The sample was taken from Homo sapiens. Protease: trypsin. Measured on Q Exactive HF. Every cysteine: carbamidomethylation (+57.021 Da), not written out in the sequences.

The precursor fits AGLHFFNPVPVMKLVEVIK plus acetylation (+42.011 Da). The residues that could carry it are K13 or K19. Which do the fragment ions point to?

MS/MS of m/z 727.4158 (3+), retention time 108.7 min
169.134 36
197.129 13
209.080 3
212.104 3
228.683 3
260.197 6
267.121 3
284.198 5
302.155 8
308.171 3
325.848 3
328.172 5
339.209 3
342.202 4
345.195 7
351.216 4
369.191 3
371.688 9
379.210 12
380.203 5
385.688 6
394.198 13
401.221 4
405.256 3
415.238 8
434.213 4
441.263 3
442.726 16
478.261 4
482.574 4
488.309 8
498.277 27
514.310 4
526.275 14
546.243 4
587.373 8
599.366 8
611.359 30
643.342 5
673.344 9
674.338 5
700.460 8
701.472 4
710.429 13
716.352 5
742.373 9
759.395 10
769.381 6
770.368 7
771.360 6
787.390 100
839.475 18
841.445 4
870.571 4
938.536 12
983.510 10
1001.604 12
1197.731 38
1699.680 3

Modified at K13: AGLHFFNPVPVMK[Acetyl]LVEVIK. K13 accounts for y4 at 488.309, y5 at 587.373 and y6 at 700.460, which K19 cannot do.

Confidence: firm, 99%
Identified fragments: 260.197 y2, 488.309 y4, 587.373 y5, 700.460 y6, 870.571 y7, 1001.604 y8, 1197.731 y10, 599.366 y10^2+, 379.210 b4, 526.275 b5, 673.344 b6, 787.390 b7, 394.198 b7^2+, 442.726 b8^2+, 983.510 b9, 328.172 b6-18^2+, 769.381 b7-18, 770.368 b7-17, 385.688 b7-17^2+, 434.213 b8-17^2+, 351.216 a4, 759.395 a7, 169.134 int PV-28, 197.129 int PV, 212.104 int NP, 284.198 int K[Acetyl]L, 302.155 int MK[Acetyl], 308.171 int GLH, 342.202 int LVE, 401.221 int VMK[Acetyl], 415.238 int MK[Acetyl]L, 498.277 int PVMK[Acetyl], 514.310 int VMK[Acetyl]L, 546.243 int HFFN, 611.359 int PVMK[Acetyl]L, 710.429 int PVMK[Acetyl]LV